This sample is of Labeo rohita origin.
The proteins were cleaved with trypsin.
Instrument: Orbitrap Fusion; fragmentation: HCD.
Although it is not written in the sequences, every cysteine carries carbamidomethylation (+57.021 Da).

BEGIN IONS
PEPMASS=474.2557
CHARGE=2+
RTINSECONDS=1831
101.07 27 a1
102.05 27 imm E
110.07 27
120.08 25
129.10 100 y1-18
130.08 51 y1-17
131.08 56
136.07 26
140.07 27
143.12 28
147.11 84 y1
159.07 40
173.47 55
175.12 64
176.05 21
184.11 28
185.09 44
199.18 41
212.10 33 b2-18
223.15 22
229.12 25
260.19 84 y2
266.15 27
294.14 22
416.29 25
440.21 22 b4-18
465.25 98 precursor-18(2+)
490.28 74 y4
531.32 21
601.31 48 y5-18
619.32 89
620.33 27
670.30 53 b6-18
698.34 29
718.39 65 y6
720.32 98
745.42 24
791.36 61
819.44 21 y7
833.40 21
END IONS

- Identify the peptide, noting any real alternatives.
  QTVETELK (very high)

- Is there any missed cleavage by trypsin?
  No missed cleavages.

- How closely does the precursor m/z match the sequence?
  Using the theoretical m/z of 474.2558, one obtains an error of -0.3 ppm.

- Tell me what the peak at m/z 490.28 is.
  m/z 490.28 is y4: the last 4 residues (TELK), charge 1+.